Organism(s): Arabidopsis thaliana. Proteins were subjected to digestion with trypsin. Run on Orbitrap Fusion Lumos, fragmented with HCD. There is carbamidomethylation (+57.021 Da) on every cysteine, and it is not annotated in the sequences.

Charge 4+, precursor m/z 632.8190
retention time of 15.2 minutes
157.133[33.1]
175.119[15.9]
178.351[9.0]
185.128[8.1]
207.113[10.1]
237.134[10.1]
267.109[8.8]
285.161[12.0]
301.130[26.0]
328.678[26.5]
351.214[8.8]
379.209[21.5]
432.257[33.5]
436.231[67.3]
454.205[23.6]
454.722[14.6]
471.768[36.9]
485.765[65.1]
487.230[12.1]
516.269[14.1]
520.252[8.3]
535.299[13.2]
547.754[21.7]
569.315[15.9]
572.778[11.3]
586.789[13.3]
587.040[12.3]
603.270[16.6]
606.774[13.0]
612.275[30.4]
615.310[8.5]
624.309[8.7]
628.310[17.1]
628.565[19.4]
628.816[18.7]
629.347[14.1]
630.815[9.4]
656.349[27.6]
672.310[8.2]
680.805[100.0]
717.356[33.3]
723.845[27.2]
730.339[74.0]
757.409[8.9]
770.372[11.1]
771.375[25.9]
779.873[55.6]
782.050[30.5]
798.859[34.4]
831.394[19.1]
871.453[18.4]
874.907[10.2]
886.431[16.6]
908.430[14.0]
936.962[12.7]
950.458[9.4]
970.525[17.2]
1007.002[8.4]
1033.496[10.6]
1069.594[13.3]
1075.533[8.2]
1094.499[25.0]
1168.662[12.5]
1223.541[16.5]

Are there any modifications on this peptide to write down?
No modifications to list.

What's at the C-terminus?
R, arginine.

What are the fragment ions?
  157.133 a2
  175.119 y1
  185.128 b2
  237.134 internal-VH
  267.109 internal-HE
  285.161 y5++
  328.678 y6++
  351.214 a4
  379.209 b4
  432.257 y4
  436.231 b8++
  454.205 y12+++
  454.722 y8++
  485.765 b9++
  487.230 y13+++
  516.269 b5
  520.252 y14+++
  535.299 b10++
  547.754 y10++
  569.315 y5
  586.789 y21++++
  587.040 y21++++ M+1
  603.270 y11-H2O++
  612.275 y11++
  628.565 prec-NH3++++
  628.816 prec-NH3++++ M+1
  629.347 b6
  656.349 y6
  680.805 y12++
  717.356 y19+++
  730.339 y13++
  757.409 b7
  771.375 y7
  779.873 y14++
  782.050 y21+++
  871.453 b8
  886.431 y16++
  908.430 y8
  936.962 b17++
  950.458 y17++
  970.525 b9
  1007.002 y18++
  1069.594 b10
  1075.533 y19++
  1094.499 y10
  1168.662 b11
  1223.541 y11

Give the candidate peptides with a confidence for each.
* AIGHHIQNVVVHEGEHDSHGSIR (99%)